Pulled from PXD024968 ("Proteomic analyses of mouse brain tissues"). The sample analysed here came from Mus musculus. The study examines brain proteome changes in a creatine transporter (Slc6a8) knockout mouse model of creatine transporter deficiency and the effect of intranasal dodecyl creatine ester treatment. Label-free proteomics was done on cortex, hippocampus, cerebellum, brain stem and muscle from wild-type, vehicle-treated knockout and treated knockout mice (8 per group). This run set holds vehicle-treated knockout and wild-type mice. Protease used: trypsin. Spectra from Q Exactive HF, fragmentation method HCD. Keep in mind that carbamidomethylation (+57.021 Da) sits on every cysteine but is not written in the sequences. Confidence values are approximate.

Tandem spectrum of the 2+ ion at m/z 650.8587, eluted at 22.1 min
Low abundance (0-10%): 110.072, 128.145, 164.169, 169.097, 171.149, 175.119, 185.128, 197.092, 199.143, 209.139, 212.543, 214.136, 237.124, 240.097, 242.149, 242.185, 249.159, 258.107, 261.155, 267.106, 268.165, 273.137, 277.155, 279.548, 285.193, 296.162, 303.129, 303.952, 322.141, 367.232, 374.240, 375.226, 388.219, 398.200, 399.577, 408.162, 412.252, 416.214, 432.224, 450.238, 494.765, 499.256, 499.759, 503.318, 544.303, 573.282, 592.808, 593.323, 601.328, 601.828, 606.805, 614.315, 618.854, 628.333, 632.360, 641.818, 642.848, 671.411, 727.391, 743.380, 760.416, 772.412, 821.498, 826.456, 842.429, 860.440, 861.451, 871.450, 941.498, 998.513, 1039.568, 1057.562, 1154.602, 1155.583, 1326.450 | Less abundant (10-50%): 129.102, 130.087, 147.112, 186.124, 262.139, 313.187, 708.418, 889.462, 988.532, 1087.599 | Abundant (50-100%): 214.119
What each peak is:
147.112 y1
262.139 y2
375.226 y3
503.318 y4
632.360 y5
760.416 y6
889.462 y7
988.532 y8
494.765 y8^2+
1087.599 y9
544.303 y9^2+
601.328 y10^2+
214.119 b2
313.187 b3
412.252 b4
1039.568 b9
1154.602 b10
129.102 y1-H2O
130.087 y1-NH3
871.450 y7-H2O
592.808 y10-NH3^2+
197.092 b2-NH3
296.162 b3-NH3
186.124 a2
285.193 a3
171.149 internal VV-CO
199.143 internal VV
240.097 internal EQ-H2O
242.185 internal KI
258.107 internal EQ
601.828 y10^2+ isotope
First choice: VNVVEQEKIDK
Certainty: 0.99
Mods: none
Molecular formula: C56H97N15O20
Monoisotopic mass: 1299.7034 Da
Precursor error: -0.4 ppm
Share of listed intensity explained: 67%
Backbone bonds with an ion: 10 of 10
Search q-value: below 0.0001
Precursor neutral mass: 1299.703 Da
Residues the ladder does not order: none